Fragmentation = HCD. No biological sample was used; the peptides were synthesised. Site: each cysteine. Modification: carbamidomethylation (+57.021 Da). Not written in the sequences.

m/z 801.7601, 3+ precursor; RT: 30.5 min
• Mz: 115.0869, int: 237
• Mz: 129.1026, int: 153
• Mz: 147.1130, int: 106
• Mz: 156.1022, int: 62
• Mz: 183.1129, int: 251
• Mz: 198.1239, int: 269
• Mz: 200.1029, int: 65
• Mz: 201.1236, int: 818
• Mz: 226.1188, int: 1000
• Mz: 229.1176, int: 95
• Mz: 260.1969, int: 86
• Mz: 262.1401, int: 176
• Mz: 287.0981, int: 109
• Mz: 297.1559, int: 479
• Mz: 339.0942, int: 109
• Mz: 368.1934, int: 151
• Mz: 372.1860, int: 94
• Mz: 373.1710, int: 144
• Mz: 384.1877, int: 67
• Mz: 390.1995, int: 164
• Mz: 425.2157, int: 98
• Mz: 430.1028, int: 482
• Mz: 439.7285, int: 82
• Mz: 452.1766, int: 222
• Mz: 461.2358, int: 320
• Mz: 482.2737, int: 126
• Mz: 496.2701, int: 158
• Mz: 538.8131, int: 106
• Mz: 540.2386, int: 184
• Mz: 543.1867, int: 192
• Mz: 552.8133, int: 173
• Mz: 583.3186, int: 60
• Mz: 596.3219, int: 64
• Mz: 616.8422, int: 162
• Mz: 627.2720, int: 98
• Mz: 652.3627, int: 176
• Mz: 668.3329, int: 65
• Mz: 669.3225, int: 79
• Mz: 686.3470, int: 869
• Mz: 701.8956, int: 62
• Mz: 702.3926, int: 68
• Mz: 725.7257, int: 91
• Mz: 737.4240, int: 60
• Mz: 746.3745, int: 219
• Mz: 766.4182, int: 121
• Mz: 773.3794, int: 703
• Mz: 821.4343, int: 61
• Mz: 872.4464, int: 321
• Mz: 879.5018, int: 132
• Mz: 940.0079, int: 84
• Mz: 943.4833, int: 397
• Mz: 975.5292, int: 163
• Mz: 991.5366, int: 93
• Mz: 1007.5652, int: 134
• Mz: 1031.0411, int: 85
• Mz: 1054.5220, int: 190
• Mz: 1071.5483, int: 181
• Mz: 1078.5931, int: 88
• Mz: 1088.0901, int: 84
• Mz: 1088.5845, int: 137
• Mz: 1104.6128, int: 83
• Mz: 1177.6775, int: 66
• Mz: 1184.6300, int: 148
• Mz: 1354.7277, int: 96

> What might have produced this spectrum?
EVPQAASKTHGLLQAVSPQAQDK, confident

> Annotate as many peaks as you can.
internal-PQ at 226.1188; y6 at 686.3470; a2 at 201.1236; y7 at 773.3794; internal-PQA at 297.1559; y9 at 943.4833; y8 at 872.4464; y4 at 461.2358; internal-PQ-CO at 198.1239; y10-NH3 at 1054.5220; internal-PQAQD at 540.2386; y10 at 1071.5483; y2 at 262.1401; y3 at 390.1995; y19++ at 975.5292; y1-H2O at 129.1026; internal-PQAA at 368.1934; y11 at 1184.6300; y3-NH3 at 373.1710; y21++ M+1 at 1088.5845; b15++ at 766.4182; y1 at 147.1130; internal-PQAQ at 425.2157; y13 at 1354.7277; b2 at 229.1176; y3-H2O at 372.1860; y21+++ at 725.7257; y20-NH3++ at 1031.0411; y18++ at 940.0079; y21++ at 1088.0901; y6-NH3 at 669.3225; internal-SPQA at 384.1877; internal-QA at 200.1029; y6-H2O at 668.3329; internal-PQAASK at 583.3186